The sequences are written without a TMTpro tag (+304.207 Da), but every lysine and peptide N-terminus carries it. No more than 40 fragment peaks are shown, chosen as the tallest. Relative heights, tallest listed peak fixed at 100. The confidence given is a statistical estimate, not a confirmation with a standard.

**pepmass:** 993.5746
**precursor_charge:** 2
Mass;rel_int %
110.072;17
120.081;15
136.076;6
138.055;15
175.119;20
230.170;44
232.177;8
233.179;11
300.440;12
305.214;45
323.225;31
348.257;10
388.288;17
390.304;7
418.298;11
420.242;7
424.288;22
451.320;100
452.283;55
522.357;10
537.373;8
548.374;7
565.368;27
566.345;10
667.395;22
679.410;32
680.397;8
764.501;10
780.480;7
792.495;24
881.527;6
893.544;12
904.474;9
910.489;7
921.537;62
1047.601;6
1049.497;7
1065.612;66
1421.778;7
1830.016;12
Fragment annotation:
y1 +K 451.320
y2 +D 566.345
y3 +T 667.395
y4 +L 780.480
y5 +T 881.527
y7 +PS 1065.612
y10 +NLQ[+0.9840] 1421.778
b1 +F 452.283
b2 +I 565.368
b3 +N 679.410
b4 +L 792.495
b5 +Q[+0.9840] 921.537
y7-H2O 1047.601
a1 424.288
a2 537.373
a4 764.501
a5 893.544
immonium F 120.081
cleaved tag 305.214
Suggested sequence: FINLQ[+0.9840]PSTLTDK 0.99
Mods: deamidation on Q5
Elemental formula: C78[13C]14H150N16[15N]4O27
Intensity explained: 66%
Bond coverage: 10 of 11
Organism: Homo sapiens
Measured neutral mass: 1985.135 Da
Order not shown by the fragments: P6-S7

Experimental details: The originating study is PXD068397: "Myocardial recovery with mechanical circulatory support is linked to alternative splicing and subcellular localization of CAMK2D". Organism(s): Homo sapiens. The digesting enzyme was trypsin. Mass spectrometer used: Q Exactive HF-X. Note that fragments of known charge are reported as if singly charged.